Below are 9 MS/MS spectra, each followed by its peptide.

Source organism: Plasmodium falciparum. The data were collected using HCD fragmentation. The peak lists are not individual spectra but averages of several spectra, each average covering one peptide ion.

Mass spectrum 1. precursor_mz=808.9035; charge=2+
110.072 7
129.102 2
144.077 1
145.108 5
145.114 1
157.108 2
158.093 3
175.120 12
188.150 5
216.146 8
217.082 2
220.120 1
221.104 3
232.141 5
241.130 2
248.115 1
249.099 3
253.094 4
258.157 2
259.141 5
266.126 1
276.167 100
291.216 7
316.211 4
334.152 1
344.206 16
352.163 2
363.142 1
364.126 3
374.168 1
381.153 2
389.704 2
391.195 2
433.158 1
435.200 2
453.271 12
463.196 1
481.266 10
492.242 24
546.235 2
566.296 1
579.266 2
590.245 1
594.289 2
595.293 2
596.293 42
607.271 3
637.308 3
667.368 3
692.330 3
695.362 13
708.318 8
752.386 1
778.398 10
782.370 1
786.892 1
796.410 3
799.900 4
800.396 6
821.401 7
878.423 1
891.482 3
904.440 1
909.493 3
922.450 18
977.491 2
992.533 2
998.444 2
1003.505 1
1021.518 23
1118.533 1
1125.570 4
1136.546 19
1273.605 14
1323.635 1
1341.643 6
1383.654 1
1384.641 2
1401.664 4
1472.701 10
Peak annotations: 175.120 -> y_1, 276.167 -> y_2, 391.195 -> y_3, 492.242 -> y_4, 607.271 -> y_5, 708.318 -> y_6, 821.401 -> y_7, 922.450 -> y_8, 1021.518 -> y_9, 1136.546 -> y_10, 1273.605 -> y_11, 637.308 -> y_11^2+, 1401.664 -> y_12, 216.146 -> b_1, 344.206 -> b_2, 481.266 -> b_3, 596.293 -> b_4, 695.362 -> b_5, 796.410 -> b_6, 909.493 -> b_7, 1125.570 -> b_9, 1341.643 -> b_11, 157.108 -> y_1-H2O, 158.093 -> y_1-NH3, 258.157 -> y_2-H2O, 259.141 -> y_2-NH3, 374.168 -> y_3-NH3, 590.245 -> y_5-NH3, 904.440 -> y_8-H2O, 1003.505 -> y_9-H2O, 1118.533 -> y_10-H2O, 1383.654 -> y_12-H2O, 1384.641 -> y_12-NH3, 692.330 -> y_12-H2O^2+, 579.266 -> b_4-NH3, 778.398 -> b_6-H2O, 389.704 -> b_6-H2O^2+, 891.482 -> b_7-H2O, 992.533 -> b_8-H2O, 1323.635 -> b_11-H2O, 188.150 -> a_1, 316.211 -> a_2, 453.271 -> a_3, 667.368 -> a_5, 799.900 -> precursor-H2O^2+, 800.396 -> precursor-NH3^2+, 217.082 -> int. TD, 253.094 -> int. HD, 266.126 -> int. QH, 352.163 -> int. HDV, 381.153 -> int. QHD, 433.158 -> int. TDTD, 110.072 -> imm(H), 145.108 -> whole tag
Hits:
1) [iTRAQ4plex]-AQHDVTLTDTDTR, 99%

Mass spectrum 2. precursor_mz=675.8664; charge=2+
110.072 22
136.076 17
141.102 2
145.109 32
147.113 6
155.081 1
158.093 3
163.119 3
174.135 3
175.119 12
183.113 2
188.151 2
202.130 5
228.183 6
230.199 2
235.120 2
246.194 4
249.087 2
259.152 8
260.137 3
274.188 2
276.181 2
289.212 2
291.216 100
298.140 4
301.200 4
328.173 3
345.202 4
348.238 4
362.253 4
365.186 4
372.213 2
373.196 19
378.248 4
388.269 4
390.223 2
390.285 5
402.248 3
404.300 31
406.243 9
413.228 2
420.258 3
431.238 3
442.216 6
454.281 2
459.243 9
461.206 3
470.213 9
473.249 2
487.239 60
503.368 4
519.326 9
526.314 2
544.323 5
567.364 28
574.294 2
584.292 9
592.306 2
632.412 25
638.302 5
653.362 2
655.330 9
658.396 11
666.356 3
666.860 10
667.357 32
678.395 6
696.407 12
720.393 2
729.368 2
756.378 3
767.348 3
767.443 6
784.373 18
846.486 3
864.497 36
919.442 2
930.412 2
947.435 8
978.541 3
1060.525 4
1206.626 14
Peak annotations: 291.216 -> y_1, 404.300 -> y_2, 567.364 -> y_3, 696.407 -> y_4, 767.443 -> y_5, 864.497 -> y_6, 978.541 -> y_7, 202.130 -> b_1, 259.152 -> b_2, 373.196 -> b_3, 487.239 -> b_4, 584.292 -> b_5, 655.330 -> b_6, 784.373 -> b_7, 947.435 -> b_8, 1060.525 -> b_9, 274.188 -> y_1-NH3, 678.395 -> y_4-H2O, 846.486 -> y_6-H2O, 470.213 -> b_4-NH3, 638.302 -> b_6-NH3, 767.348 -> b_7-NH3, 930.412 -> b_8-NH3, 174.135 -> a_1, 345.202 -> a_3, 459.243 -> a_4, 756.378 -> a_7, 919.442 -> a_8, 666.860 -> precursor-H2O^2+, 667.357 -> precursor-NH3^2+, 298.140 -> int. PAE, 461.206 -> int. PAEY, 574.294 -> int. PAEYL, 136.076 -> imm(Y), 145.109 -> whole tag
Hits:
1) [iTRAQ4plex]-GGNNPAEYLK[iTRAQ4plex], 99%

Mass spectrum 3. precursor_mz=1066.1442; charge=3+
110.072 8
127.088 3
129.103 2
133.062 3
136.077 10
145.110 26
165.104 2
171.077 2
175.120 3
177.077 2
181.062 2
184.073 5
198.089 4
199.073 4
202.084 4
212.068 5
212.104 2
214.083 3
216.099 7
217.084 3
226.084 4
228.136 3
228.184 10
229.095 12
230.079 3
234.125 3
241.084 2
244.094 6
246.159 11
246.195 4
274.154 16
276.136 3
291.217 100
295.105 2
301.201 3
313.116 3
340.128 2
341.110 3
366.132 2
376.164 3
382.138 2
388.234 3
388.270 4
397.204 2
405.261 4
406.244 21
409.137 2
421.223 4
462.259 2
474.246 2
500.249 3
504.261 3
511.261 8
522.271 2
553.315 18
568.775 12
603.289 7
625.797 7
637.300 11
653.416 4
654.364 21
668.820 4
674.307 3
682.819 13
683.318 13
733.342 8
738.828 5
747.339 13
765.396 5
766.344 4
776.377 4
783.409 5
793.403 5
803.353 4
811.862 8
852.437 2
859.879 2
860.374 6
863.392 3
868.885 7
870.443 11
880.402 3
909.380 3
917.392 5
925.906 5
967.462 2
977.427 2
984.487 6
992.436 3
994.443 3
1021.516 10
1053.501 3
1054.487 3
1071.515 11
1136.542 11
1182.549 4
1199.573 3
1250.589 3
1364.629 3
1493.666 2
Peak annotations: 291.217 -> y_1, 406.244 -> y_2, 553.315 -> y_3, 654.364 -> y_4, 783.409 -> y_5, 870.443 -> y_6, 984.487 -> y_7, 1071.515 -> y_8, 1199.573 -> y_9, 274.154 -> b_1, 421.223 -> b_2, 522.271 -> b_3, 637.300 -> b_4, 793.403 -> b_5, 397.204 -> b_5^2+, 1021.516 -> b_7, 511.261 -> b_7^2+, 1136.542 -> b_8, 568.775 -> b_8^2+, 1250.589 -> b_9, 625.797 -> b_9^2+, 1364.629 -> b_10, 682.819 -> b_10^2+, 1493.666 -> b_11, 747.339 -> b_11^2+, 811.862 -> b_12^2+, 868.885 -> b_13^2+, 925.906 -> b_14^2+, 388.234 -> y_2-H2O, 765.396 -> y_5-H2O, 967.462 -> y_7-NH3, 1053.501 -> y_8-H2O, 1054.487 -> y_8-NH3, 1182.549 -> y_9-NH3, 504.261 -> b_3-H2O, 776.377 -> b_5-NH3, 674.307 -> b_10-NH3^2+, 738.828 -> b_11-NH3^2+, 803.353 -> b_12-NH3^2+, 859.879 -> b_13-H2O^2+, 860.374 -> b_13-NH3^2+, 917.392 -> b_14-NH3^2+, 246.159 -> a_1, 184.073 -> int. SN-H2O, 198.089 -> int. QS-H2O, 199.073 -> int. TD-H2O, 202.084 -> int. SN, 216.099 -> int. QS, 217.084 -> int. TD, 226.084 -> int. NE-H2O, 229.095 -> int. NN, 230.079 -> int. DN, 244.094 -> int. NE, 276.136 -> int. FQ, 376.164 -> int. NNF, 500.249 -> int. DRLD, 145.110 -> whole tag, 683.318 -> b_10^2+ M+1
Hits:
1) [iTRAQ4plex]-EFTDRLDDNNEENNFQSNSETFDK[iTRAQ4plex], 99%

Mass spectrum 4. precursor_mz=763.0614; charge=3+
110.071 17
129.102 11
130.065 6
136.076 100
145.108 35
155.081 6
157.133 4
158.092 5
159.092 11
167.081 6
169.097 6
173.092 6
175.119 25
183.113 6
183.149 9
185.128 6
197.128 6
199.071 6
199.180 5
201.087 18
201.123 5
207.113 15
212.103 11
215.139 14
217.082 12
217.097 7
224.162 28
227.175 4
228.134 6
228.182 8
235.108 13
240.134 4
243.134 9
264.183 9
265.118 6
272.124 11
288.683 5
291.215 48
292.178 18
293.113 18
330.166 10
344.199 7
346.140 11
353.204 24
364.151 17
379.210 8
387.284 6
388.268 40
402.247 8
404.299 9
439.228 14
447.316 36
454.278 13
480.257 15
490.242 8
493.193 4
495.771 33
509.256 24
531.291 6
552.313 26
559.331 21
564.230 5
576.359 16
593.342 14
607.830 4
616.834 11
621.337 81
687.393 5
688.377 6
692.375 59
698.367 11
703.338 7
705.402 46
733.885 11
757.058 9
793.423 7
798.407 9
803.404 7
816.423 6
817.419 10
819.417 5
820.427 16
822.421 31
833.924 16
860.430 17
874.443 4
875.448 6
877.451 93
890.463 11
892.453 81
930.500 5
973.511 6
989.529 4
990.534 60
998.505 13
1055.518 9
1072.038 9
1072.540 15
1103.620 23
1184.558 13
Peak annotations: 175.119 -> y_1, 447.316 -> y_2, 224.162 -> y_2^2+, 576.359 -> y_3, 288.683 -> y_3^2+, 705.402 -> y_4, 353.204 -> y_4^2+, 820.427 -> y_5, 877.451 -> y_6, 439.228 -> y_6^2+, 990.534 -> y_7, 495.771 -> y_7^2+, 1103.620 -> y_8, 552.313 -> y_8^2+, 616.834 -> y_9^2+, 698.367 -> y_10^2+, 733.885 -> y_11^2+, 798.407 -> y_12^2+, 833.924 -> y_13^2+, 890.463 -> y_14^2+, 998.505 -> y_16^2+, 292.178 -> b_1, 379.210 -> b_2, 621.337 -> b_4, 692.375 -> b_5, 892.453 -> b_7, 1055.518 -> b_8, 1184.558 -> b_9, 158.092 -> y_1-NH3, 559.331 -> y_3-NH3, 687.393 -> y_4-H2O, 688.377 -> y_4-NH3, 344.199 -> y_4-H2O^2+, 860.430 -> y_6-NH3, 973.511 -> y_7-NH3, 607.830 -> y_9-H2O^2+, 490.242 -> b_3-H2O, 803.404 -> b_6-H2O, 874.443 -> b_7-H2O, 264.183 -> a_1, 480.257 -> a_3, 593.342 -> a_4, 757.058 -> precursor-H2O^3+, 157.133 -> int. IA-CO, 173.092 -> int. AE-CO, 185.128 -> int. IA, 199.071 -> int. SE-H2O, 199.180 -> int. IL-CO, 201.087 -> int. AE, 207.113 -> int. AY-CO, 215.139 -> int. EI-CO, 217.082 -> int. SE, 227.175 -> int. IL, 235.108 -> int. AY, 243.134 -> int. EI, 265.118 -> int. YE-CO, 272.124 -> int. AEA, 293.113 -> int. YE, 330.166 -> int. SEI, 346.140 -> int. EAY-H2O, 364.151 -> int. EAY, 402.247 -> int. EK[iTRAQ4plex], 493.193 -> int. EAYE, 531.291 -> int. EEK[iTRAQ4plex], 136.076 -> imm(Y), 145.108 -> whole tag
Hits:
1) [iTRAQ4plex]-FSEIAEAYEILGDEEK[iTRAQ4plex]R, 99%

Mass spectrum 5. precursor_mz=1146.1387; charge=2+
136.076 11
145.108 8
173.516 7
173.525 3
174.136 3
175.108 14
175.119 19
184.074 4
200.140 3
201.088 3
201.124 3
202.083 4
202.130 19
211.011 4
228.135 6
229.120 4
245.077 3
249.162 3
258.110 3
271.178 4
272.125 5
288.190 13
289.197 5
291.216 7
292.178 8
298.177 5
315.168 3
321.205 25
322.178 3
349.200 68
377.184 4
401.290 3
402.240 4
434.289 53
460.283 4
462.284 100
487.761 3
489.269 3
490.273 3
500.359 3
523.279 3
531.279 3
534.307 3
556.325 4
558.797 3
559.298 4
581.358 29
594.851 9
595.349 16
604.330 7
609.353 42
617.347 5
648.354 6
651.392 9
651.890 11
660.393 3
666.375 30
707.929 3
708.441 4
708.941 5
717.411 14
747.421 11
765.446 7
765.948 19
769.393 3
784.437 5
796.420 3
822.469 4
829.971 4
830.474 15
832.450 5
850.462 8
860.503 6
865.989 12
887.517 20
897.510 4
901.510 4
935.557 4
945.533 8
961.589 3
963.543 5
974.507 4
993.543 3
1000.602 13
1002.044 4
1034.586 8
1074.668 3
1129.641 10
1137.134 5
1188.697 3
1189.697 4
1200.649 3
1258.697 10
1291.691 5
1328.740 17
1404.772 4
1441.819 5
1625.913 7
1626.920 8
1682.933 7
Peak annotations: 175.119 -> y_1, 401.290 -> y_3, 500.359 -> y_4, 660.393 -> y_5, 717.411 -> y_6, 887.517 -> y_8, 1000.602 -> y_9, 1129.641 -> y_10, 1328.740 -> y_12, 1441.819 -> y_13, 1625.913 -> y_15, 1682.933 -> y_16, 202.130 -> b_1, 349.200 -> b_2, 462.284 -> b_3, 609.353 -> b_4, 666.375 -> b_5, 850.462 -> b_7, 963.543 -> b_8, 1034.586 -> b_9, 1291.691 -> b_11, 1404.772 -> b_12, 271.178 -> y_2-NH3, 556.325 -> y_10-H2O^2+, 832.450 -> b_7-H2O, 945.533 -> b_8-H2O, 174.136 -> a_1, 321.205 -> a_2, 434.289 -> a_3, 581.358 -> a_4, 822.469 -> a_7, 935.557 -> a_8, 1137.134 -> precursor-H2O^2+, 201.124 -> int. SL, 228.135 -> int. GLG, 258.110 -> int. QE, 298.177 -> int. PSL, 145.108 -> whole tag, 1626.920 -> y_15 M+1
Hits:
1) [iTRAQ4plex]-GFLFGPSLAQELGLGC[Carbamidomethyl]VLIR, 99%

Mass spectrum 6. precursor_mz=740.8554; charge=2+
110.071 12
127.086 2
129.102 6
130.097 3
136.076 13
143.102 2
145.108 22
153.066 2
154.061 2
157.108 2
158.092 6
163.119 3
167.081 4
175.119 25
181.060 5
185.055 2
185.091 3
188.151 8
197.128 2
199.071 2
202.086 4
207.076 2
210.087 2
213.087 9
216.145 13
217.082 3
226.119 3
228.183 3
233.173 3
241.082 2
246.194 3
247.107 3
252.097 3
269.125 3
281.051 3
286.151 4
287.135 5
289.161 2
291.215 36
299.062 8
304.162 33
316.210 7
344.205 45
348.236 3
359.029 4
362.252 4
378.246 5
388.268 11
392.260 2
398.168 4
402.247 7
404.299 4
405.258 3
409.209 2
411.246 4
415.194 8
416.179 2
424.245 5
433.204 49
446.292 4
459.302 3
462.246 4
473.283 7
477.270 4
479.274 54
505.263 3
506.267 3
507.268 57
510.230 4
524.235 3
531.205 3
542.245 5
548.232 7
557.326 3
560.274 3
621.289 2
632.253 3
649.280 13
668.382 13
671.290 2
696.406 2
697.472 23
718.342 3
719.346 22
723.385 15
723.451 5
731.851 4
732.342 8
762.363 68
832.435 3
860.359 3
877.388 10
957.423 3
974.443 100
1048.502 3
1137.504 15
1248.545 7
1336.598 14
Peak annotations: 175.119 -> y_1, 304.162 -> y_2, 433.204 -> y_3, 548.232 -> y_4, 649.280 -> y_5, 762.363 -> y_6, 877.388 -> y_7, 974.443 -> y_8, 1137.504 -> y_9, 216.145 -> b_1, 344.205 -> b_2, 507.268 -> b_3, 719.346 -> b_5, 832.435 -> b_6, 1048.502 -> b_8, 157.108 -> y_1-H2O, 158.092 -> y_1-NH3, 286.151 -> y_2-H2O, 287.135 -> y_2-NH3, 415.194 -> y_3-H2O, 416.179 -> y_3-NH3, 531.205 -> y_4-NH3, 632.253 -> y_5-NH3, 860.359 -> y_7-NH3, 957.423 -> y_8-NH3, 1248.545 -> y_10-NH3, 188.151 -> a_1, 316.210 -> a_2, 479.274 -> a_3, 731.851 -> precursor-H2O^2+, 732.342 -> precursor-NH3^2+, 185.091 -> int. PD-CO, 199.071 -> int. TD-H2O, 213.087 -> int. PD, 217.082 -> int. TD, 542.245 -> int. PDLTD, 671.290 -> int. PDLTDE, 136.076 -> imm(Y), 145.108 -> whole tag
Hits:
1) [iTRAQ4plex]-AQYPDLTDEER, 99%

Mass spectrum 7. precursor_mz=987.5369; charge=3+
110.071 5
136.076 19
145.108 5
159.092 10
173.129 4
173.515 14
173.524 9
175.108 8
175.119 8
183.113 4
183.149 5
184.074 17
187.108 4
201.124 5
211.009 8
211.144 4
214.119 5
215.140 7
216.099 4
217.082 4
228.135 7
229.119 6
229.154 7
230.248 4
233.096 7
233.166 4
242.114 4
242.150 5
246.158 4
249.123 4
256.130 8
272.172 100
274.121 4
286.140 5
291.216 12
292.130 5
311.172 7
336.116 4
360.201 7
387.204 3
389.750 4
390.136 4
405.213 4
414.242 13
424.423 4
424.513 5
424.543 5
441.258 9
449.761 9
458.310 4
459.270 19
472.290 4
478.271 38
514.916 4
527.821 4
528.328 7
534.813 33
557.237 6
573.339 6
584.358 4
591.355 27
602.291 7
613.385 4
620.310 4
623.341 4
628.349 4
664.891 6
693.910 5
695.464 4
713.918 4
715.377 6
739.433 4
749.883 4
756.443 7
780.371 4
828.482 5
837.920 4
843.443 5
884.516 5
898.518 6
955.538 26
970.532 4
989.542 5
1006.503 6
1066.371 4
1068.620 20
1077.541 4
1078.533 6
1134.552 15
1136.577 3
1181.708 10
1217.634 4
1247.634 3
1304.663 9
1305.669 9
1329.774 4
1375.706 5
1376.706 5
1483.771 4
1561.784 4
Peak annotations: 175.119 -> y_1, 272.172 -> y_2, 387.204 -> y_3, 602.291 -> y_5, 715.377 -> y_6, 843.443 -> y_7, 1006.503 -> y_8, 1077.541 -> y_9, 1134.552 -> y_10, 1247.634 -> y_11, 1304.663 -> y_12, 1375.706 -> y_13, 360.201 -> b_3, 459.270 -> b_4, 756.443 -> b_7, 898.518 -> b_9, 955.538 -> b_10, 1068.620 -> b_11, 1181.708 -> b_12, 249.123 -> y_4-H2O^2+, 441.258 -> b_4-H2O, 228.135 -> int. GLG, 242.150 -> int. AGL, 274.121 -> int. FGS-H2O, 292.130 -> int. FGS, 405.213 -> int. YQL, 136.076 -> imm(Y), 145.108 -> whole tag, 1305.669 -> y_12 M+1, 1376.706 -> y_13 M+1
Hits:
1) [iTRAQ4plex]-AGSVPSLAAGLLFGSLAGLGAYQLSQDPR, 99%

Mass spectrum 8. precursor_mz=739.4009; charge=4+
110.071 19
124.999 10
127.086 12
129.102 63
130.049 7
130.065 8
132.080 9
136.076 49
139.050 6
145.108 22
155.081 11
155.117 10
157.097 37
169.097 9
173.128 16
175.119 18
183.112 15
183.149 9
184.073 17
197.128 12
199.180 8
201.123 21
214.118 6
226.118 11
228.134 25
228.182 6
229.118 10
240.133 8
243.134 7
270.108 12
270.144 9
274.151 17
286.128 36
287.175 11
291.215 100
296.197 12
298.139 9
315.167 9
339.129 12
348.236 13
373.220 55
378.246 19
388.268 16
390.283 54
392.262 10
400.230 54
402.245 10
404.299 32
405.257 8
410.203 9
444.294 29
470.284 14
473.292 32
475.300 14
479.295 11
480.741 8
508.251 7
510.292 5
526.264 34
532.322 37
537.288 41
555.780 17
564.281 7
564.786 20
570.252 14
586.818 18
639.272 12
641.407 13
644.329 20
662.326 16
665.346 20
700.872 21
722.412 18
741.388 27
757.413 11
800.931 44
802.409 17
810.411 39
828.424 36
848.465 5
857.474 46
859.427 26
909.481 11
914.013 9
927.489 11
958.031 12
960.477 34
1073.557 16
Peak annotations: 175.119 -> y_1, 400.230 -> y_3, 537.288 -> y_4, 665.346 -> y_5, 802.409 -> y_6, 859.427 -> y_7, 960.477 -> y_8, 480.741 -> y_8^2+, 1073.557 -> y_9, 586.818 -> y_10^2+, 644.329 -> y_11^2+, 700.872 -> y_12^2+, 757.413 -> y_13^2+, 800.931 -> y_14^2+, 857.474 -> y_15^2+, 914.013 -> y_16^2+, 274.151 -> b_1, 373.220 -> b_2, 741.388 -> b_6, 828.424 -> b_7, 927.489 -> b_8, 848.465 -> y_15-H2O^2+, 810.411 -> b_7-H2O, 909.481 -> b_8-H2O, 444.294 -> a_3, 270.108 -> int. PGD, 296.197 -> int. VVP, 315.167 -> int. NSL, 570.252 -> int. PGDSVN, 110.071 -> imm(H), 145.108 -> whole tag
Hits:
1) [iTRAQ4plex]-EVVPGDSVNSLLSILDVITGHQHPQR, 99%

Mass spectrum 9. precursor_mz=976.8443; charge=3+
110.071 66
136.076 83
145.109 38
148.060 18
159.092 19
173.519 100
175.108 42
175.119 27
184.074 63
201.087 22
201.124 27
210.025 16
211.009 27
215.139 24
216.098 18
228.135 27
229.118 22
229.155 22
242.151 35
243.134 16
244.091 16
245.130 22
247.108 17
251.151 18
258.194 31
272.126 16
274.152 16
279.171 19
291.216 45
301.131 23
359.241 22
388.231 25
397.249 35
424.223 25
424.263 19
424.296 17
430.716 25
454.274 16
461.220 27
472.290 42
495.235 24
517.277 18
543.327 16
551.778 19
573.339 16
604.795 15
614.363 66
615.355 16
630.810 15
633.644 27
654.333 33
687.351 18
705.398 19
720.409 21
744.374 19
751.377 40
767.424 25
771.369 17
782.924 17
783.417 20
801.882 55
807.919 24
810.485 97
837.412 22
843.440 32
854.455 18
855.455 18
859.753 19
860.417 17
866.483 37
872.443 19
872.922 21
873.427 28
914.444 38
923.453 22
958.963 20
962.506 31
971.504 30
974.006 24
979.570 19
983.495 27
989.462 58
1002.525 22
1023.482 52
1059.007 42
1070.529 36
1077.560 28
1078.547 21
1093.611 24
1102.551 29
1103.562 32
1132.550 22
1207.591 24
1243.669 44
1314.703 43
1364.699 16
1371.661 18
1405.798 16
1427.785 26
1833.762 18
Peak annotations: 175.119 -> y_1, 359.241 -> y_3, 1002.525 -> y_9, 1243.669 -> y_12, 1314.703 -> y_13, 1427.785 -> y_14, 782.924 -> y_15^2+, 274.152 -> b_1, 860.417 -> b_9, 989.462 -> b_10, 1102.551 -> b_11, 1364.699 -> b_13, 751.377 -> b_14^2+, 807.919 -> b_15^2+, 843.440 -> b_16^2+, 705.398 -> y_14-H2O^2+, 855.455 -> y_16-H2O^2+, 771.369 -> b_8-H2O, 388.231 -> a_3, 216.098 -> int. AGS, 242.151 -> int. LAG, 272.126 -> int. AAE, 110.071 -> imm(H), 136.076 -> imm(Y), 145.109 -> whole tag, 783.417 -> y_15^2+ M+1, 1103.562 -> b_11 M+1
Hits:
1) [iTRAQ4plex]-EAAGSASAAELVYHLAGALGTELQDLAR, 90%